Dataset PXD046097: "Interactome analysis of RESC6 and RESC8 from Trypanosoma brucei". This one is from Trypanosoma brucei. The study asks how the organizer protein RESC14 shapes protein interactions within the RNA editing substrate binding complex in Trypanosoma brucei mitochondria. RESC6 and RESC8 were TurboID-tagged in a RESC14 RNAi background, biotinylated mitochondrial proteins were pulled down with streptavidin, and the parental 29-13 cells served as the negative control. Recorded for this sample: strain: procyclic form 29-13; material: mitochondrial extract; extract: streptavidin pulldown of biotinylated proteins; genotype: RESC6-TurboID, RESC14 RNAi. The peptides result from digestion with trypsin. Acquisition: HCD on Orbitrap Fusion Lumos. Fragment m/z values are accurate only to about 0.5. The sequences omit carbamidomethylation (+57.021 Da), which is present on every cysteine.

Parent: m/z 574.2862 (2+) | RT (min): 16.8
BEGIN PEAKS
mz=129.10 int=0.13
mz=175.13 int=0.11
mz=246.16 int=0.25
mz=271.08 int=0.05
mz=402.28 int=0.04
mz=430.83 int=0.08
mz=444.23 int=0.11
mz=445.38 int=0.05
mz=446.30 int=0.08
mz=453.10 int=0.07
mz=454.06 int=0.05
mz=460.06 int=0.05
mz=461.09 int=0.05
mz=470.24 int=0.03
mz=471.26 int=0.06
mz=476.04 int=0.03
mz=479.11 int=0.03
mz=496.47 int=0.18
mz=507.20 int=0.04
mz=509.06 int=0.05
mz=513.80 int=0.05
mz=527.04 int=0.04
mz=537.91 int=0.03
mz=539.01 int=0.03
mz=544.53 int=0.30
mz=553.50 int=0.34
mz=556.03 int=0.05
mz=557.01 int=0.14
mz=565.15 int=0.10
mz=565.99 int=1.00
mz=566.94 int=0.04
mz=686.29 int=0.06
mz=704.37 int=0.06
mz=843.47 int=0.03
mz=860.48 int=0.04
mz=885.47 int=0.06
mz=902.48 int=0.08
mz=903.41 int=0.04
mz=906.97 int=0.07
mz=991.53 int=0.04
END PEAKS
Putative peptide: MRREEAEAR
Assignment confidence: 99%
PTMs: none | Elemental formula: C44H78N18O16S | Monoisotopic mass: 1146.5564 Da | Bond coverage: 5 of 8 | Measured neutral mass: 1146.558 Da | Residues the ladder does not order: M1-R2, A6-E7
Fragment matches:
- y2+, 246.16
- y1+, 175.13
- b3+, 444.23
- precursor-H2O++, 565.15
- y7++, 430.83
- b7+, 902.48
- y4+, 446.30
- y6-H2O+, 686.29
- y6+, 704.37
- b7-NH3+, 885.47
- b2-NH3+, 271.08
- b7+ iso1, 903.41
- y7+, 860.48
- y7-NH3+, 843.47